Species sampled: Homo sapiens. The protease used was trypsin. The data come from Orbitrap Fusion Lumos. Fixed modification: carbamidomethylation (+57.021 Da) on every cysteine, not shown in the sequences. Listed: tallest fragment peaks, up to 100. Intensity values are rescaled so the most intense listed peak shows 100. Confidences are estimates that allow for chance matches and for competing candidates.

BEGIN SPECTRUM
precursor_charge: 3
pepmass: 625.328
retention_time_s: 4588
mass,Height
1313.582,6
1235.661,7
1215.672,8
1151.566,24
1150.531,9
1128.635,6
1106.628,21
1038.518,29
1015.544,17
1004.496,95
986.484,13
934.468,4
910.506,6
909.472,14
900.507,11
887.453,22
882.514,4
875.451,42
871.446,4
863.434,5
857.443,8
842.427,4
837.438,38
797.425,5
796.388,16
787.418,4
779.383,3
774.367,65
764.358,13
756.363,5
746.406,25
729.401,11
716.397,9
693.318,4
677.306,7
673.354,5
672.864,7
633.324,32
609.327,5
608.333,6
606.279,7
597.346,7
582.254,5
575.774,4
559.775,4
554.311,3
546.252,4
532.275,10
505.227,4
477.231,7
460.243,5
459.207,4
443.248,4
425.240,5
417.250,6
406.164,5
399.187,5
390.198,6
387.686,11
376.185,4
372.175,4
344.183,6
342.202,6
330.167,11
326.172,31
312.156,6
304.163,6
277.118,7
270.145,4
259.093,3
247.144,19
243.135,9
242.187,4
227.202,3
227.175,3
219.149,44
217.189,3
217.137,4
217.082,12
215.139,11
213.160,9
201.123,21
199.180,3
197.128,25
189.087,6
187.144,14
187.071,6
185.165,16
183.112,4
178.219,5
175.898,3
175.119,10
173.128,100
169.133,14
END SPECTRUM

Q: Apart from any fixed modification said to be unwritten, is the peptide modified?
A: Nope.

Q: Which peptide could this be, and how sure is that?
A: SLSELESLKLPAESNEK (prob. 99%)

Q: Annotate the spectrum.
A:
  173.128 a2
  183.112 b2-H2O
  201.123 b2
  270.145 b3-H2O
  312.156 int LSE-H2O
  330.167 int LSE
  387.686 y7²⁺
  390.198 y3
  399.187 b4-H2O
  477.231 y4
  606.279 y5
  608.333 y11²⁺
  672.864 y12²⁺
  677.306 y6
  729.401 y13²⁺
  756.363 y7-H2O
  774.367 y7
  837.438 y15²⁺
  887.453 y8
  1015.544 y9
  1128.635 y10
  1215.672 y11
Another precursor seems to contribute: VFEELTDIER (2+, m/z 625.82): y1 175.119, b2 247.144, y2 304.163, y3 417.250, y4 532.275, y5 633.324, y6 746.406, y7 875.451, y8 1004.496, y9 1151.566